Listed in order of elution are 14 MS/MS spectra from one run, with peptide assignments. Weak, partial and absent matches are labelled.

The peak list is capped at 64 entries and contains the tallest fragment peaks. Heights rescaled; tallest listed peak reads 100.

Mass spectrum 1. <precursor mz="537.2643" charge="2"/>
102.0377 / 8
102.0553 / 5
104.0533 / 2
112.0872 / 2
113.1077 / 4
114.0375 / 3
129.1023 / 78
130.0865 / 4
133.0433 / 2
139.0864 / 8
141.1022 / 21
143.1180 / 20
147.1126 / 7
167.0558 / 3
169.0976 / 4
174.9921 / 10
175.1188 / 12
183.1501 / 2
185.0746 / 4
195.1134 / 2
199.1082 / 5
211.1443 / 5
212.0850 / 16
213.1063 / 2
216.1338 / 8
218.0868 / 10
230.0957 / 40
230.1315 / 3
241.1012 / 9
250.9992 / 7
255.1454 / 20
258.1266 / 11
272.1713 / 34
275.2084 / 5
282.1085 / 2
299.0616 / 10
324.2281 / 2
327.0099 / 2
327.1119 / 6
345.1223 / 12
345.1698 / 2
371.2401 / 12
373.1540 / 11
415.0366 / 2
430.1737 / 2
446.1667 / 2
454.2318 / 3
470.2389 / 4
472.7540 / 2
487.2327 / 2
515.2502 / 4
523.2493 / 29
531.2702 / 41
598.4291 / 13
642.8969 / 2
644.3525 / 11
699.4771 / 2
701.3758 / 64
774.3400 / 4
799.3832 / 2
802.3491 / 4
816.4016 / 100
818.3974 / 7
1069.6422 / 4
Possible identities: none found

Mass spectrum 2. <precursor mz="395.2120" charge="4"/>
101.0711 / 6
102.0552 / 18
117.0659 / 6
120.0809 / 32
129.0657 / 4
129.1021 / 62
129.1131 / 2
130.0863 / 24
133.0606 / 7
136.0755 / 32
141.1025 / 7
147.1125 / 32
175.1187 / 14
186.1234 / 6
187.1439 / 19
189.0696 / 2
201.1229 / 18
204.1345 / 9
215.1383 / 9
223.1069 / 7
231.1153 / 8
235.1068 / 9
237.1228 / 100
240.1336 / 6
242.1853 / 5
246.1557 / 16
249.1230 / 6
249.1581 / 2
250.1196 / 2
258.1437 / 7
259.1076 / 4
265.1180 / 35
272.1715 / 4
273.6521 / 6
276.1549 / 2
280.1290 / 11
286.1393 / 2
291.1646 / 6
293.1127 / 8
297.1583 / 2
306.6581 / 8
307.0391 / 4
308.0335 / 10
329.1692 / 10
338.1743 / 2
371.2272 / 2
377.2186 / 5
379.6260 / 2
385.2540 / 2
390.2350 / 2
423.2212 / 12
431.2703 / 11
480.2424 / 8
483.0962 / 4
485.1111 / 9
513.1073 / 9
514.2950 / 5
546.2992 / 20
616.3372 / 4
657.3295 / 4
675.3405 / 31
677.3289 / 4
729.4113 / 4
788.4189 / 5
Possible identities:
  LKEFGNTLEDK[Carbamidomethyl]AR (75%)
Assigned peaks: imm. E at 102.0552; imm. F at 120.0809; imm. R at 129.1131; y1 at 175.1187; b2 at 242.1853; y2 at 246.1557; y4++ at 273.6521; y7+++ at 297.1583; y5-H2O++ at 329.1692; y5++ at 338.1743; b3 at 371.2272; y3 at 431.2703; y4 at 546.2992; y5-H2O at 657.3295; y5 at 675.3405; y6 at 788.4189

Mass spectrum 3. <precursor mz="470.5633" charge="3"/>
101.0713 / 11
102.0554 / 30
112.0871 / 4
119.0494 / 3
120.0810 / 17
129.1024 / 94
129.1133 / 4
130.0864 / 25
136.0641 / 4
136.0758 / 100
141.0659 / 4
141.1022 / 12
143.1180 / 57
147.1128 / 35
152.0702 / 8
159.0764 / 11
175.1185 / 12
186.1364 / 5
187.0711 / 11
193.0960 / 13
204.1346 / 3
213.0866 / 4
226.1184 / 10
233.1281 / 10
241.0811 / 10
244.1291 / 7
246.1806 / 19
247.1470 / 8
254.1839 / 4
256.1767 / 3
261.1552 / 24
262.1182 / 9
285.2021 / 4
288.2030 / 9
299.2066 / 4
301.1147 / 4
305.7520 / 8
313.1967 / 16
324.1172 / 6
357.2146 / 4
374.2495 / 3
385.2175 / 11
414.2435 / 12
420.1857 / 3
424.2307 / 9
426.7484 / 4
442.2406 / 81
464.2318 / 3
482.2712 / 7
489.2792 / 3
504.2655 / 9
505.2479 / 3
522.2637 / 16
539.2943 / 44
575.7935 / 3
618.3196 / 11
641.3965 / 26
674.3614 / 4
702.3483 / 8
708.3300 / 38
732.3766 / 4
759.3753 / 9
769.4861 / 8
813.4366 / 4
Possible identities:
  [Carbamidomethyl]-RVEPYGENFNK (65%)
  RVE[Carbamidomethyl]PYGENFNK (5%)
Same sequence; the site is what is uncertain.
Assigned peaks (first sequence): imm. E at 102.0554; imm. R-NH3 at 112.0871; imm. F at 120.0810; y1-H2O at 129.1024; imm. R at 129.1133; y1-NH3 at 130.0864; imm. Y at 136.0758; y1 at 147.1128; internal GE-CO at 159.0764; a1 at 186.1364; internal GE at 187.0711; y2-NH3 at 244.1291; y2 at 261.1552; internal NF at 262.1182; a2 at 285.2021; internal GEN at 301.1147; b2 at 313.1967; a3 at 414.2435; b3-H2O at 424.2307; b3 at 442.2406; y4 at 522.2637; b4 at 539.2943; a5 at 674.3614; b5 at 702.3483; y6 at 708.3300; b6 at 759.3753

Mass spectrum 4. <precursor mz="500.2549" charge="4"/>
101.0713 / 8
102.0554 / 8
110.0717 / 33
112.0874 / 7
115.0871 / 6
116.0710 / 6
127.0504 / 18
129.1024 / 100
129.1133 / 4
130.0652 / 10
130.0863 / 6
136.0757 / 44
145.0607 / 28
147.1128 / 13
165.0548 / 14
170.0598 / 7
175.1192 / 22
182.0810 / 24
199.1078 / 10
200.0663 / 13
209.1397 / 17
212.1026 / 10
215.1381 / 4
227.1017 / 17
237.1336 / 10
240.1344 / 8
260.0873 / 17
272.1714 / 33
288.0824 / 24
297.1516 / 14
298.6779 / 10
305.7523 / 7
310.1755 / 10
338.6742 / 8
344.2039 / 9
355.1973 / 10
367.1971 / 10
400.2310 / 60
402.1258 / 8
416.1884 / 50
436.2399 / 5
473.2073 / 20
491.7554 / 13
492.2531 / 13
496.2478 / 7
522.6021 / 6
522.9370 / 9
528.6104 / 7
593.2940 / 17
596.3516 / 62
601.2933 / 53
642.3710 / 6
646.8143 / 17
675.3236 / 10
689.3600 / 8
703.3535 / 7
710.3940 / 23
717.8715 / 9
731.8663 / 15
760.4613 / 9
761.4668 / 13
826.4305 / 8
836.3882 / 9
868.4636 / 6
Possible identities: unidentified

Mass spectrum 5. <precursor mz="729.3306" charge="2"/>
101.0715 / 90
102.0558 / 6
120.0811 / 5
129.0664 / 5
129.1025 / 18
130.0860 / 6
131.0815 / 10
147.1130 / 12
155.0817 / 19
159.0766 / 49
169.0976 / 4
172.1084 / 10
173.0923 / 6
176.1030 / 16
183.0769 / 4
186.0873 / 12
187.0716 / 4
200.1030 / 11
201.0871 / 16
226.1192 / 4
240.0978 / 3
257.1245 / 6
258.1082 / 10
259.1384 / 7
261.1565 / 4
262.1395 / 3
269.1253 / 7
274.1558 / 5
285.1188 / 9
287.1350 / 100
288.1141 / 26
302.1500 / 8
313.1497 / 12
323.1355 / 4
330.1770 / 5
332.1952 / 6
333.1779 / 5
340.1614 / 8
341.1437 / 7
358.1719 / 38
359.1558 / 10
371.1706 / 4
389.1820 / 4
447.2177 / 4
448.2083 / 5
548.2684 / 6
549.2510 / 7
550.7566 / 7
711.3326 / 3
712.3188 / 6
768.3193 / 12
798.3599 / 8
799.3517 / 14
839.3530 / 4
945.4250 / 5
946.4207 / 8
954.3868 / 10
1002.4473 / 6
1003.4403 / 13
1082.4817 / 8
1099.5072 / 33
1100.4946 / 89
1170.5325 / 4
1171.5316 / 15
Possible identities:
  TGQAPGFSYTDAN[Deamidated]K (90%)
Assigned peaks: imm. Q at 101.0715; imm. F at 120.0811; y1-H2O at 129.1025; y1-NH3 at 130.0860; a2 at 131.0815; y1 at 147.1130; internal PG at 155.0817; b2 at 159.0766; internal AP at 169.0976; internal QA-CO at 172.1084; internal GQ at 186.0873; internal DA at 187.0716; internal QA at 200.1030; internal APG at 226.1192; internal GQA at 257.1245; a3 at 259.1384; y2 at 262.1395; b3-H2O at 269.1253; b3 at 287.1350; internal PGF at 302.1500; a4 at 330.1770; y3 at 333.1779; b4-H2O at 340.1614; b4-NH3 at 341.1437; b4 at 358.1719; internal PGFS at 389.1820; y4 at 448.2083; y5 at 549.2510; y10++ at 550.7566; y6 at 712.3188; y7 at 799.3517; y8 at 946.4207; y9 at 1003.4403; y10-H2O at 1082.4817; y10 at 1100.4946; y11 at 1171.5316

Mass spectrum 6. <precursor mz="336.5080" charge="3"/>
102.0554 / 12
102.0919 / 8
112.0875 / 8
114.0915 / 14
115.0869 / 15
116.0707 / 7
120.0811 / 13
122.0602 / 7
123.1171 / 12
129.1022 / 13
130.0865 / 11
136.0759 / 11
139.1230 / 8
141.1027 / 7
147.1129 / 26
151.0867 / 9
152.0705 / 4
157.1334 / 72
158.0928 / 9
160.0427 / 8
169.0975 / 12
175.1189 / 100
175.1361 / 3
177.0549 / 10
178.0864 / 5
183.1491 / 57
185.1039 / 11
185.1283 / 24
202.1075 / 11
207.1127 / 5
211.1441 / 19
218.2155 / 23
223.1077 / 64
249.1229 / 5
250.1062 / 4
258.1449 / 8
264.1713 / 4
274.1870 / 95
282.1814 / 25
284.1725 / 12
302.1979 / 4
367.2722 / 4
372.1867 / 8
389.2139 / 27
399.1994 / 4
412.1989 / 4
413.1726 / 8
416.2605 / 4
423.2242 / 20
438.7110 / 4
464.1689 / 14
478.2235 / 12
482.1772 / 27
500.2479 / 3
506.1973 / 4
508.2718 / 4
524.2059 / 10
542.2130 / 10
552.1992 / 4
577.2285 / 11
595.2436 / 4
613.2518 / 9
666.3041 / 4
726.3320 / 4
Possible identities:
  LAPLAEDVR and an aluminium ion in place of three protons (+23.958 Da), position not fixed by the fragments (90%)
Assigned peaks: imm. R-NH3 at 112.0875; internal AP-CO at 141.1027; a2 at 157.1334; y1-NH3 at 158.0928; internal AP at 169.0975; y1 at 175.1189; internal PL-CO at 183.1491; b2 at 185.1283; internal PL at 211.1441; b3-H2O at 264.1713; y2 at 274.1870; b3 at 282.1814; y3-NH3 at 372.1867; y3 at 389.2139; y7++ at 412.1989; y8-H2O++ at 438.7110; y4-H2O at 524.2059; y4 at 542.2130; y5-H2O at 595.2436; y5 at 613.2518; y6 at 726.3320

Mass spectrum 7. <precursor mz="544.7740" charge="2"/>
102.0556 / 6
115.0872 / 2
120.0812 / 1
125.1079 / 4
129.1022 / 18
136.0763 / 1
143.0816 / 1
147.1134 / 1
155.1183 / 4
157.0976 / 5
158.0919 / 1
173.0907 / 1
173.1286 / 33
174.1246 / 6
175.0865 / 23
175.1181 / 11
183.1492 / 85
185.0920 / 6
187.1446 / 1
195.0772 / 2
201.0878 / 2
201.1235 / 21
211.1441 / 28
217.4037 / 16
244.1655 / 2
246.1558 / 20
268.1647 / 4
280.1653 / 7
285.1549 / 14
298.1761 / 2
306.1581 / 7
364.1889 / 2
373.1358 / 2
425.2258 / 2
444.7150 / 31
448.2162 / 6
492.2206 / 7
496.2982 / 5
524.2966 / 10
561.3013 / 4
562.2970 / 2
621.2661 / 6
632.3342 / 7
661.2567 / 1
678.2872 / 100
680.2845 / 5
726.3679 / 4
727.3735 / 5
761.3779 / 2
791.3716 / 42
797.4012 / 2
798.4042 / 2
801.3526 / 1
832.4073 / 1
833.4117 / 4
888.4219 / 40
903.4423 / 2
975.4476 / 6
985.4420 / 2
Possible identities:
  LSPLGEE[Carbamidomethyl]MR (70%)
Assigned peaks: imm. E at 102.0556; internal SP-CO at 157.0976; y1-NH3 at 158.0919; a2 at 173.1286; y1 at 175.1181; internal PL-CO at 183.1492; internal SP at 185.0920; b2 at 201.1235; internal PL at 211.1441; internal PLG at 268.1647; b3-H2O at 280.1653; b3 at 298.1761; y2 at 306.1581; internal GEE[Carbamidomethyl] at 373.1358; y7++ at 444.7150; y3 at 492.2206; y4 at 621.2661; y5-NH3 at 661.2567; y5 at 678.2872; y6 at 791.3716; y7 at 888.4219; y8 at 975.4476

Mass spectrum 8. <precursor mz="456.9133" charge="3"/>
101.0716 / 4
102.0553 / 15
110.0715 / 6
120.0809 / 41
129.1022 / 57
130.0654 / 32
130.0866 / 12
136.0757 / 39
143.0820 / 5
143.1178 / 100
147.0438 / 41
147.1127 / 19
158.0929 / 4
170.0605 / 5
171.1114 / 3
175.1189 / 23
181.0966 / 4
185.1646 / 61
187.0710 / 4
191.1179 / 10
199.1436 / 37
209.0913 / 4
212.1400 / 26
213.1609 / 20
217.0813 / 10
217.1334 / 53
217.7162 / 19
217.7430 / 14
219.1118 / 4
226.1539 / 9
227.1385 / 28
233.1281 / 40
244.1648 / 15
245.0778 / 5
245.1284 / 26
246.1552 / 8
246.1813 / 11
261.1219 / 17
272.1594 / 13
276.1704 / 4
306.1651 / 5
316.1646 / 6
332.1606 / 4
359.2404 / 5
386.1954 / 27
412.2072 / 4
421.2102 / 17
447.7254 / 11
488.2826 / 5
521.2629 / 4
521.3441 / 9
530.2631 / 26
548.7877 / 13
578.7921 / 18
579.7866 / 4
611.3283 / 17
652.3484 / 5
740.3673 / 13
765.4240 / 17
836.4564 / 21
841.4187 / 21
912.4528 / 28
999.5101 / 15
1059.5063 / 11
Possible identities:
  LVPFATELH[Carbamidomethyl]ER (55%)
  LVPFATELHE[Carbamidomethyl]R (20%)
Same sequence; the site is what is uncertain.
Assigned peaks (first sequence): imm. E at 102.0553; imm. H at 110.0715; imm. F at 120.0809; y1-NH3 at 158.0929; y1 at 175.1189; a2 at 185.1646; b2 at 213.1609; y4++ at 306.1651; internal PFA at 316.1646; y9+++ at 386.1954; y6-H2O++ at 412.2072; y6++ at 421.2102; y7-H2O++ at 447.7254; y8-H2O++ at 521.2629; y8++ at 530.2631; y9++ at 578.7921; y4 at 611.3283; y5 at 740.3673; y6 at 841.4187; y7 at 912.4528; y8 at 1059.5063

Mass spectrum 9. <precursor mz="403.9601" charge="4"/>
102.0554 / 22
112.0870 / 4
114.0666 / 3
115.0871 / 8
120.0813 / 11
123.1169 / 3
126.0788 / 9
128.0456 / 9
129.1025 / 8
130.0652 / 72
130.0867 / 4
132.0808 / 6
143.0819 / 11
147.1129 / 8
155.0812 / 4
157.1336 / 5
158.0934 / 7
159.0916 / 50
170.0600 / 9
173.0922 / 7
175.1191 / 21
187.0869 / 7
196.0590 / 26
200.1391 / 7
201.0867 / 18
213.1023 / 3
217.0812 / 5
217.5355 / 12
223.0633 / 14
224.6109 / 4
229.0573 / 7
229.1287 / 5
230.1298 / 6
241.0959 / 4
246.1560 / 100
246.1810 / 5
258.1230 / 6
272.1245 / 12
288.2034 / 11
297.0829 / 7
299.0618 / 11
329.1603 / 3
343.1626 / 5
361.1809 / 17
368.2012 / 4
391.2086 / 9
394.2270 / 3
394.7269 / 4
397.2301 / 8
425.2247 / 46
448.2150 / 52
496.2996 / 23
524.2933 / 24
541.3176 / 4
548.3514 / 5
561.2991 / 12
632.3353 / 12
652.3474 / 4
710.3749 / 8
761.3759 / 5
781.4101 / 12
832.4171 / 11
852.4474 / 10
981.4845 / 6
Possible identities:
  RGPGGAWAAEVISN[Deamidated]AR (90%)
Assigned peaks: imm. E at 102.0554; imm. R-NH3 at 112.0870; y1-NH3 at 158.0934; imm. W at 159.0916; y1 at 175.1191; y4++ at 224.6109; y2-NH3 at 229.1287; y2 at 246.1560; internal AAE at 272.1245; internal AWA at 329.1603; y3 at 361.1809; b4 at 368.2012; a5 at 397.2301; b5 at 425.2247; y4 at 448.2150; y5 at 561.2991

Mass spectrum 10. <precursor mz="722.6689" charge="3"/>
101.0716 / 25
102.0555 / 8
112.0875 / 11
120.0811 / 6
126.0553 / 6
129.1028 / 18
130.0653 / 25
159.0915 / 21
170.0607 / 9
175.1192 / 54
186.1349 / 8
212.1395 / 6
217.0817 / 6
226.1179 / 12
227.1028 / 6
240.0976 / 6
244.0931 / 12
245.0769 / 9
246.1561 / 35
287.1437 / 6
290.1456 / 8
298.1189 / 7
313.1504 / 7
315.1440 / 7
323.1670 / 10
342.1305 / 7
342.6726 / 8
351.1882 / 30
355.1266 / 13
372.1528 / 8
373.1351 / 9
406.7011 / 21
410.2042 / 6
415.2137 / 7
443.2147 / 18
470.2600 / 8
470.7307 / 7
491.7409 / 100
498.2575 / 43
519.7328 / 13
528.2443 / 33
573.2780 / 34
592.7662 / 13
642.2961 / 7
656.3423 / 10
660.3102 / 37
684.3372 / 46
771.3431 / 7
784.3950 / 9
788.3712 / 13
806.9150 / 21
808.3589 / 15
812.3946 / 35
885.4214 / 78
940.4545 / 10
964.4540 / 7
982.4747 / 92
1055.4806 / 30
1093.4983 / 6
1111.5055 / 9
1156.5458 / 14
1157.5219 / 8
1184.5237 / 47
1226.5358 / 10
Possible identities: none found

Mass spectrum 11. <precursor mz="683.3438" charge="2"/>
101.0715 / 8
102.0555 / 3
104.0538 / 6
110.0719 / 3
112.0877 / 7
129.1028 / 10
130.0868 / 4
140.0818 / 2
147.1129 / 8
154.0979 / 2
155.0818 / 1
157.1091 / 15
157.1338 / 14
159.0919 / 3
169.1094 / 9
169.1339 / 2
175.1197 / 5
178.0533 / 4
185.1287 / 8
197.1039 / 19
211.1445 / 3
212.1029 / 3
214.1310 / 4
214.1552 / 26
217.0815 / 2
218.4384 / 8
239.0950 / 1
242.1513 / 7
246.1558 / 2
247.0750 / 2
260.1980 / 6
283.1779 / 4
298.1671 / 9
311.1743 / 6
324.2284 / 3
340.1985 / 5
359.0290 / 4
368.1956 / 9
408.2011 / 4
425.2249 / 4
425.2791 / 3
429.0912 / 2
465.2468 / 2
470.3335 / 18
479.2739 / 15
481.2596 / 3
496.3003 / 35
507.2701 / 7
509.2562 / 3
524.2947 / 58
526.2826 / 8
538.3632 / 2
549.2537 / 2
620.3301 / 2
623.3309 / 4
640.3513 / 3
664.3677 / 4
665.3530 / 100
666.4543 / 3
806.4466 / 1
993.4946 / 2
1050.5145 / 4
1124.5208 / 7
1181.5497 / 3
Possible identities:
  ALMDETMK[Carbamidomethyl]ELK (15%)
  ALMDETMKE[Carbamidomethyl]LK (10%)
  ALMDETM[Carbamidomethyl]KELK (10%)
Same sequence; the site is what is uncertain.
Assigned peaks (first sequence): imm. E at 102.0555; imm. M at 104.0538; y1-H2O at 129.1028; y1-NH3 at 130.0868; y1 at 147.1129; a2 at 157.1338; b2 at 185.1287; y2 at 260.1980; y6 at 806.4466; y8 at 1050.5145; y9 at 1181.5497

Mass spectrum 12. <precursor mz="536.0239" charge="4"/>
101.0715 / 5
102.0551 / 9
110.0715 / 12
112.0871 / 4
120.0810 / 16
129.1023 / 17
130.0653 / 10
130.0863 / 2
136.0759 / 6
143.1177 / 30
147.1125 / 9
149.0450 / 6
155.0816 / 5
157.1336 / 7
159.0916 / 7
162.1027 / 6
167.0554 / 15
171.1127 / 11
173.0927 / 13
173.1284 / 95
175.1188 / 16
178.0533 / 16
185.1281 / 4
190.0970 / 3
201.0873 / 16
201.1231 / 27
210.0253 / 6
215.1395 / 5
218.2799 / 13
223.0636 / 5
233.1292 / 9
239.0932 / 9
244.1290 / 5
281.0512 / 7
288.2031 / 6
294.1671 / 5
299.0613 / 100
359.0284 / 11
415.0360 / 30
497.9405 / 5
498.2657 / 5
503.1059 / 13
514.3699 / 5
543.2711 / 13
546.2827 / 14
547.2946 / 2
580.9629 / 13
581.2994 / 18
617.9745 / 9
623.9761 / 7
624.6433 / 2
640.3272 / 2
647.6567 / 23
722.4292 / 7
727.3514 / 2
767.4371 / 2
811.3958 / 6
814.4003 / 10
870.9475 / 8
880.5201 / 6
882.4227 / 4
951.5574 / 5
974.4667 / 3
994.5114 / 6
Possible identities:
  SLAELGGH[Carbamidomethyl]LDQQVEEFRR (30%)
  SLAELGGHLD[Carbamidomethyl]QQVEEFRR (10%)
Same sequence; the site is what is uncertain.
Assigned peaks (first sequence): imm. Q at 101.0715; imm. E at 102.0551; imm. H at 110.0715; imm. R-NH3 at 112.0871; imm. F at 120.0810; a2 at 173.1284; y1 at 175.1188; b2 at 201.1231; y13+++ at 543.2711; y8++ at 546.2827; y14+++ at 580.9629; y14+++ iso1 at 581.2994; y15+++ at 623.9761; y16+++ at 647.6567; y13++ at 814.4003; y14++ at 870.9475

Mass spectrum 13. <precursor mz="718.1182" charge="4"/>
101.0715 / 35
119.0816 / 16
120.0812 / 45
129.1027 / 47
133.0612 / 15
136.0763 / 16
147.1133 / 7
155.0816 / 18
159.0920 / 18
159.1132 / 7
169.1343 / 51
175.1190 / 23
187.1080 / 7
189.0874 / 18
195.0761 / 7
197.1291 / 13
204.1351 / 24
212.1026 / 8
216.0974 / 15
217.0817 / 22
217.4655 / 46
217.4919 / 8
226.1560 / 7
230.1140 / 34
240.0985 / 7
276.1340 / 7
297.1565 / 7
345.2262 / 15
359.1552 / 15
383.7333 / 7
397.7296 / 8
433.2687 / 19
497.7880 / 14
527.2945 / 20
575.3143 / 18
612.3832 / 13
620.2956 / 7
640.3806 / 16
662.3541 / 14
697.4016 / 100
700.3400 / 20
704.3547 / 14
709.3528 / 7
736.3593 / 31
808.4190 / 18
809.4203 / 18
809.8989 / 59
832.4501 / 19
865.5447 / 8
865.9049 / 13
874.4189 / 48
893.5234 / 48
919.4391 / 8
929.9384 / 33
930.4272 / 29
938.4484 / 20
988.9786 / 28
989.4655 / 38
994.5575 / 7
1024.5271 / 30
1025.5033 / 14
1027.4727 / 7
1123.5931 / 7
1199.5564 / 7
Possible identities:
  LREQLGPVTQEFWD[Dehydrated]NLEKETEGLR (55%)
  LREQLGPVTQEFWDNLE[Dehydrated]KETEGLR (30%)
Same sequence; the site is what is uncertain.
Assigned peaks (first sequence): imm. Q at 101.0715; imm. F at 120.0812; internal GP at 155.0816; imm. W at 159.0920; internal PV-CO at 169.1343; y1 at 175.1190; internal PV at 197.1291; internal TQ-H2O at 212.1026; internal TQ at 230.1140; y3 at 345.2262; internal TQE at 359.1552; b7++ at 397.7296; b9++ at 497.7880; b4 at 527.2945; y5 at 575.3143; a5 at 612.3832; b5 at 640.3806; b6 at 697.4016; y6 at 704.3547; y12++ at 736.3593; y13++ at 809.8989; y7 at 832.4501; y14-NH3++ at 865.9049; y14++ at 874.4189; b8 at 893.5234; y15-NH3++ at 929.9384; y15++ at 938.4484; y16++ at 988.9786; b9 at 994.5575

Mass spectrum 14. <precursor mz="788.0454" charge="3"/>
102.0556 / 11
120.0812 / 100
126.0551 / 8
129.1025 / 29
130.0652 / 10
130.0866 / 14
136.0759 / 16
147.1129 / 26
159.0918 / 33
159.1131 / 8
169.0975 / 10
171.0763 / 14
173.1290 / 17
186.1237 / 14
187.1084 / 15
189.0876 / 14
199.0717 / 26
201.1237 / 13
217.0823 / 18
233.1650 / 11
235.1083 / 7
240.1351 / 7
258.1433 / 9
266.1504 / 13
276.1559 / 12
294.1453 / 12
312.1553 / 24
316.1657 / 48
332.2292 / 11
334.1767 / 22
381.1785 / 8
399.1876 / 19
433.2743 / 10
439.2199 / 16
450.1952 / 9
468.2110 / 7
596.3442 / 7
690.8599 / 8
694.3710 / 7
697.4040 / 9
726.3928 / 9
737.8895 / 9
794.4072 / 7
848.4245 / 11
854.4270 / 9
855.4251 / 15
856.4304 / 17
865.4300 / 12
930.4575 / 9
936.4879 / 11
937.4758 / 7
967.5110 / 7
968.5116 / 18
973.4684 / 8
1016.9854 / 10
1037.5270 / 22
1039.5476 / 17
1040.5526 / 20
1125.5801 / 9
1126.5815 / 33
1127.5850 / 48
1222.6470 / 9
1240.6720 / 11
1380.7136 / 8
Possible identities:
  ESLSSYWESAK[Carbamidomethyl]TAAQNLYEK (90%)
Assigned peaks: a1 at 102.0556; y1-H2O at 129.1025; y1-NH3 at 130.0866; imm. Y at 136.0759; y1 at 147.1129; imm. W at 159.0918; a2 at 189.0876; b2-H2O at 199.0717; b2 at 217.0823; y2-H2O at 258.1433; y2 at 276.1559; b3-H2O at 312.1553; b4-H2O at 399.1876; y3 at 439.2199; y12++ at 690.8599; y6 at 794.4072; y14++ at 848.4245; y8 at 936.4879; y16++ at 973.4684; y17++ at 1016.9854; y9 at 1037.5270; y10 at 1222.6470; y12 at 1380.7136

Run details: Source organism: Homo sapiens. The study characterises the protein composition of HDL particles isolated from plasma of non-diabetic hemodialysis patients and compares it with HDL from healthy potential kidney donors. Label-free quantification identifies HDL proteins that are more or less abundant in hemodialysis patients. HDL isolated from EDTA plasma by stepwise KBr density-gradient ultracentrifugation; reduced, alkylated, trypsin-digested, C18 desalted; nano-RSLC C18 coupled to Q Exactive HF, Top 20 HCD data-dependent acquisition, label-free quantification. Recorded for this sample: material: HDL from plasma; clinical group: hemodialysis, non-diabetic. The digestion used trypsin.